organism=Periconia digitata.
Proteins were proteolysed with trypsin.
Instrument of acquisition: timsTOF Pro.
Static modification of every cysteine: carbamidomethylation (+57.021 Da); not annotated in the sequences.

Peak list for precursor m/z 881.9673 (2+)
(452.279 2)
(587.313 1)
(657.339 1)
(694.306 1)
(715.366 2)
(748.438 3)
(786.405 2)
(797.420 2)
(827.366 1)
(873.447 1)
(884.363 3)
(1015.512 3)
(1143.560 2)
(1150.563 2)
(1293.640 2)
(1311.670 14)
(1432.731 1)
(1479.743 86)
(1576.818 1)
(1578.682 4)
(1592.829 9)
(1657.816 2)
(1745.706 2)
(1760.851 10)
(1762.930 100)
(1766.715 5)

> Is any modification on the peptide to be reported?
Negative.

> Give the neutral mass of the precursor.
Neutral mass = 2 × (m/z − 1.00728) = 1761.920 Da.

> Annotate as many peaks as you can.
* 587.313 = y5
* 715.366 = y7
* 786.405 = y8
* 1015.512 = y10
* 1143.560 = y11
* 1311.670 = y13
* 1479.743 = y15
* 1592.829 = y16
* 452.279 = b5
* 748.438 = b8
* 1432.731 = b15
* 1293.640 = y13-H2O
* 873.447 = precursor-NH3²⁺
* 1762.930 = precursor

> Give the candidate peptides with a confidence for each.
  GLLPAPAQTQAGAQQPSK, probability 0.99

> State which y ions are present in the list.
y5, y7, y8, y10, y11, y13, y15 and y16.